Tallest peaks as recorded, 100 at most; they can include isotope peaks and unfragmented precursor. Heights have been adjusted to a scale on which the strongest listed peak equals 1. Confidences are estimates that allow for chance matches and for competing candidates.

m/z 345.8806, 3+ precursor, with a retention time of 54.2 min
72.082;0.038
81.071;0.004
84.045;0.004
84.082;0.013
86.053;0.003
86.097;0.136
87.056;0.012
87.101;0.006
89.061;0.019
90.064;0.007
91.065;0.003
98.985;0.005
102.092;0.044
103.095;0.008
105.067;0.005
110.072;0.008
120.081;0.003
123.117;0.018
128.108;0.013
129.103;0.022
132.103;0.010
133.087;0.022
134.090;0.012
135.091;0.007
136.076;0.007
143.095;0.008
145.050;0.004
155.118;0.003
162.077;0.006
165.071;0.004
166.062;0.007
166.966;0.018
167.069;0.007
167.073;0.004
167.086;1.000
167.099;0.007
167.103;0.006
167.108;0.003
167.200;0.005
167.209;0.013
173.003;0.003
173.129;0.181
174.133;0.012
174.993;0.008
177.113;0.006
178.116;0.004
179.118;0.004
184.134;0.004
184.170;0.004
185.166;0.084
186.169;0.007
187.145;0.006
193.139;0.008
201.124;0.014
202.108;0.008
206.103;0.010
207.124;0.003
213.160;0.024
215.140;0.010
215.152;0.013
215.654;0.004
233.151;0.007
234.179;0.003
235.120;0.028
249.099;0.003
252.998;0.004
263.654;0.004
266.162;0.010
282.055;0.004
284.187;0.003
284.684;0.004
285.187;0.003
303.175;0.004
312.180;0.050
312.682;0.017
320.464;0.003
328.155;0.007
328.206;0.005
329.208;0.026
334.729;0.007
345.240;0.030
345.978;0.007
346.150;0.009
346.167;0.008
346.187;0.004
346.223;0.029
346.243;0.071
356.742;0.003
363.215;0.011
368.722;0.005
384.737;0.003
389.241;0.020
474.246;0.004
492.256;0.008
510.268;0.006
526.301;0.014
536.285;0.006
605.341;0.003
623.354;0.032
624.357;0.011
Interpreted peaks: 132.10 y1, 389.24 y3, 526.30 y4, 263.65 y4(2+), 623.35 y5, 312.18 y5(2+), 368.72 y6(2+), 201.12 b2, 605.34 y5-H2O, 303.18 y5-H2O(2+), 173.13 a2, 363.22 internal PHK, 492.26 internal PHKE, 72.08 imm. V, 84.05 imm. E-H2O, 84.08 imm. K-NH3, 86.10 imm. L/I, 110.07 imm. H, 87.10 imm. L/I M+1, 174.13 a2 M+1, 312.68 y5(2+) M+1, 624.36 y5 M+1
Candidate: SIVLPHKEL
P(correct): 0.99
Modifications: none; Calculated mass: 1034.6124 Da; Explained intensity: 25%; Cleavages seen: 6 of 8; Protein: Mannose-1-phosphate guanylyltransferase regulatory subunit alpha (GMPPA, Q96IJ6); Position in protein: 402-410; Taxon: Homo sapiens; Observed mass: 1034.620 Da; Order not fixed by the main ion series: S1-I2, K7-E8

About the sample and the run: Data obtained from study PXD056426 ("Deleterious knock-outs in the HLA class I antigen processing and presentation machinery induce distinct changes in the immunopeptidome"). Species of origin: Homo sapiens. Conditions of this sample: strain: HAP1; material: cultured cells; extract: HLA class I immunopeptides (W6/32 immunoprecipitation). The workflow contained no protease digestion step. MS2 spectra: HCD, acquired on Q Exactive HF.